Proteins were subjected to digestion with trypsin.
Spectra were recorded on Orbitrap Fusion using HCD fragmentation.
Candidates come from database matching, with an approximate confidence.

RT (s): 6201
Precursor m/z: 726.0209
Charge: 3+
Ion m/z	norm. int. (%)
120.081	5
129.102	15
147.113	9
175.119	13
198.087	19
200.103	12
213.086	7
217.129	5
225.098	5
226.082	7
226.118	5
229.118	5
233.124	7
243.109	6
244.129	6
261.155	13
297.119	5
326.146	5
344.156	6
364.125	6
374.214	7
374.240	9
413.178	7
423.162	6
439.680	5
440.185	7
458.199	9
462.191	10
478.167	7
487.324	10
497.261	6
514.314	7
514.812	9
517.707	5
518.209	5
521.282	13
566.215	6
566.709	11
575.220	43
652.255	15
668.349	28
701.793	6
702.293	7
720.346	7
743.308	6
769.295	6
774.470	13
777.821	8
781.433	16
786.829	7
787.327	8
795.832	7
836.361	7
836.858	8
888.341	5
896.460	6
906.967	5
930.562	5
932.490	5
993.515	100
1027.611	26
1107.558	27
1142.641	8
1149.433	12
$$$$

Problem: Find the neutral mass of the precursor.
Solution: The neutral mass is 2175.041 Da, from (m/z − 1.00728) × 3.

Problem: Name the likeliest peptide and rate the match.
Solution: (-17.03)-QDHNGFSHQDPGVTSVLLNK (0.99)

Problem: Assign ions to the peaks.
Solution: immonium F (120.081), y1-H2O (129.102), y1 (147.113), internal DP (213.086), internal SH (225.098), y2-NH3 (244.129), y2 (261.155), b3 (364.125), y3 (374.240), b4 (478.167), y4 (487.324), y10++ (514.314), y10++ M+1 (514.812), b9++ (517.707), b9++ M+1 (518.209), b10-H2O++ (566.215), b10-NH3++ (566.709), b10++ (575.220), b12++ (652.255), b13++ (701.793), b13++ M+1 (702.293), p-NH3+++ (720.346), b14-H2O++ (743.308), b7 (769.295), y7 (774.470), b15-H2O++ (786.829), b15-H2O++ M+1 (787.327), b15++ (795.832), b16-H2O++ (836.361), b16-NH3++ (836.858), b8-H2O (888.341), y17++ (906.967), y9 (930.562), y10 (1027.611), y11 (1142.641), b10 (1149.433)
Probable second peptide in the scan: GSAQNPDIFFQAR, 2+, precursor 725.86. Ions: y1 (175.119), b4 (344.156), y3 (374.214), b5 (458.199), y4 (521.282), y5 (668.349), y6 (781.433), y7 (896.460), y8 (993.515), y9 (1107.558)